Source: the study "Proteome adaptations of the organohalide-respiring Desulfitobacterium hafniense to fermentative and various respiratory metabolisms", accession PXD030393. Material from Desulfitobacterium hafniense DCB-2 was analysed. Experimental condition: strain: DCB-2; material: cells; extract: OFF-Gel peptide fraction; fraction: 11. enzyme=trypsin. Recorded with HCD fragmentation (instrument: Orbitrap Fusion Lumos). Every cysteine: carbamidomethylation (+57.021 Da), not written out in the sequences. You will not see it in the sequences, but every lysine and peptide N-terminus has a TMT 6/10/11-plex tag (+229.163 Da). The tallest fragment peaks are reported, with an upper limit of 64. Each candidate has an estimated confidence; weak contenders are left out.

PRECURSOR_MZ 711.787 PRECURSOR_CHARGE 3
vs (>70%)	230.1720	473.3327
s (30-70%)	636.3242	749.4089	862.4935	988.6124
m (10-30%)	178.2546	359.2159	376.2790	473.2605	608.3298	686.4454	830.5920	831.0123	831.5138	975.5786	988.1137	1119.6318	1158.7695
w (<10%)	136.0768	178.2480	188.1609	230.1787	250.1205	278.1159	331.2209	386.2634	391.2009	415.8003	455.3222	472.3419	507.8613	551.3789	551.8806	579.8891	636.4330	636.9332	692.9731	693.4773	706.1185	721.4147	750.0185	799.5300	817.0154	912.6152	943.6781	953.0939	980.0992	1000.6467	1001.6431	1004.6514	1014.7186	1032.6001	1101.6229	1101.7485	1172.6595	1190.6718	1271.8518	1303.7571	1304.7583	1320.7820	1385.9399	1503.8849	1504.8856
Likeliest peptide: ENYLLLGSALKPK
ID confidence: very high
Theoretical neutral mass: 2132.3178 Da
Matched intensity: 76%
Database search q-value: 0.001
From protein: FAD dependent oxidoreductase (Dhaf_4237, B8FUH4)
Location: 211-223
Precursor neutral mass: 2132.339 Da
Residues whose order the peaks leave open: none
Annotation: y2 at 473.33, cleaved tag at 230.17, b4 at 749.41, b5 at 862.49, b3 at 636.32, b1 at 359.22, b2 at 473.26, b6 at 975.58, a3 at 608.33, y7 at 1158.77, y1 at 376.28, y3 at 830.59, b8 at 1119.63, b11++ at 831.01, y8 at 1271.85, y7++ at 579.89, a4 at 721.41, y8++ 13C at 636.93, b7 at 1032.60, b10 13C at 1304.76, a1 at 331.22, b9 at 1190.67, y8++ at 636.43, b10 at 1303.76, y4++ at 472.34, b9-H2O at 1172.66, y9++ 13C at 693.48, imm(Y) at 136.08, y2-H2O at 455.32, NYL internal at 391.20, y3++ at 415.80, y4 at 943.68, y5 at 1014.72, y6++ 13C at 551.88, NY internal at 278.12, y5++ at 507.86, y6 at 1101.75, y6++ at 551.38, NY-CO internal at 250.12, y9++ at 692.97, b8-H2O at 1101.62